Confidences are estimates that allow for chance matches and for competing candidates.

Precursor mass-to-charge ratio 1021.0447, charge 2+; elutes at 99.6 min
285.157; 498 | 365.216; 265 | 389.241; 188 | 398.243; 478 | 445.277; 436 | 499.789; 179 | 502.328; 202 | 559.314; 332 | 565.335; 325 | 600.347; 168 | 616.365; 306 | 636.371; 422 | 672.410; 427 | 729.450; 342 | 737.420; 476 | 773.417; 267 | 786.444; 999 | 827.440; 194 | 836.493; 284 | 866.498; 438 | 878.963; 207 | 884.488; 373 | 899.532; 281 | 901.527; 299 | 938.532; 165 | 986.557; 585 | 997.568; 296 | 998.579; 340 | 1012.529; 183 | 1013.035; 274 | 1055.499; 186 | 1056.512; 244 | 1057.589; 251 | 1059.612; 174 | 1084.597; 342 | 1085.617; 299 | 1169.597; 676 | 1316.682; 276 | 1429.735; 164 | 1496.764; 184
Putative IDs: {"GQVLFDLVC[+71.0371]EHLNLLEK": "secure, 99%"}
PTMs: propionamide on C9; Molecular formula: C92H149N23O27S; Monoisotopic mass: 2040.0714 Da; Precursor mass error: +1.7 ppm; Explained intensity: 33%; Bond coverage: 10 of 16; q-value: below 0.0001; Observed mass: 2040.075 Da; Order not fixed by the main ion series: G1-V3, D6-L7, C9-E10, L15-K17
Fragment matches: 285.157 = b3 | 389.241 = y3 | 398.243 = b4 | 502.328 = y4 | 616.365 = y5 | 729.450 = y6 | 773.417 = b7 | 866.498 = y7 | 878.963 = y14²⁺ | 1012.529 = precursor-NH3²⁺ | 1013.035 = precursor-NH3²⁺ isotope | 1169.597 = y9 | 1496.764 = y12
Probably co-isolated: TVPPAVTGITFLSGGQSEEEASINLNAINK (3+, m/z 1019.87): 445.277 = y4 | 565.335 = b6 | 786.444 = y7 | 899.532 = y8 | 986.557 = y9 | 1084.597 = b11

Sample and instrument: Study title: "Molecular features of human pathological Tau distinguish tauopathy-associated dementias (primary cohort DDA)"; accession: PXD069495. Source species: Homo sapiens. Digestion protease: trypsin. Data acquired on timsTOF Pro.